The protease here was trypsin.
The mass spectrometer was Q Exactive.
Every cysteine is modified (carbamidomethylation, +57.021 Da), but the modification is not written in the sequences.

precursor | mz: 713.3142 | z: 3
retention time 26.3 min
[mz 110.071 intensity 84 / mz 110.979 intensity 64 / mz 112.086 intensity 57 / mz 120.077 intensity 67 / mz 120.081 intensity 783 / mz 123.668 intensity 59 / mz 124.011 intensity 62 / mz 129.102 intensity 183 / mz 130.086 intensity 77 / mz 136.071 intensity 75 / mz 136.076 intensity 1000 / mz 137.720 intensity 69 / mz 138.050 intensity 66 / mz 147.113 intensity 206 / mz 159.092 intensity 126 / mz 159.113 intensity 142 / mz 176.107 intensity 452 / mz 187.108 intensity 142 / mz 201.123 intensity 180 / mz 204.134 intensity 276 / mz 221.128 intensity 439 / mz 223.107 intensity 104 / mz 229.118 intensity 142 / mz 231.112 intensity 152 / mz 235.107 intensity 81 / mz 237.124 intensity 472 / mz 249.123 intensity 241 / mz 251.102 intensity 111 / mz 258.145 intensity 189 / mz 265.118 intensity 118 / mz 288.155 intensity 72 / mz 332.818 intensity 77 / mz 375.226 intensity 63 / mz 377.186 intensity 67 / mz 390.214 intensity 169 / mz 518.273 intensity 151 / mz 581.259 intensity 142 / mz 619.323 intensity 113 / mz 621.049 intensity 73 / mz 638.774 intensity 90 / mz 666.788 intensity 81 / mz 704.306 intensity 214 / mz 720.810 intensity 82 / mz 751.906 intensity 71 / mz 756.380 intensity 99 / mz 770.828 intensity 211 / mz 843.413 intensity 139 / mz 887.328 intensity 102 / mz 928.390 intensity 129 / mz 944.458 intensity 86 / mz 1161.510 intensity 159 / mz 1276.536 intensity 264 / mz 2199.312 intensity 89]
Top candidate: FTYSVTYDGCTSHTGAWGK (0.99)
Molecular formula: C95H132N24O31S | Precursor mass error: -0.2 ppm | Matched intensity: 71% | Bonds covered: 12 of 18 | Precursor neutral mass: 2136.921 Da | Stretches of unproven order: F1-T2, Y3-V5, T6-Y7, G9-C10, G15-A16
Fragment ions: Imm-H (110.07), Imm-F (120.08), y1-H2O (129.10), y1-NH3 (130.09), Imm-Y (136.08), y1 (147.11), Imm-W (159.09), y2-NH3 (187.11), VT internal (201.12), y2 (204.13), a2 (221.13), YS-CO internal (223.11), b2-H2O (231.11), TY-CO internal (237.12), b2 (249.12), YS internal (251.10), TY internal (265.12), SVT internal (288.16), y3 (390.21), y5 (518.27), y11++ (581.26), y6 (619.32), y12++ (638.77), y7 (756.38), y14++ (770.83), y8 (843.41), y9 (944.46), y11 (1161.51), y12 (1276.54)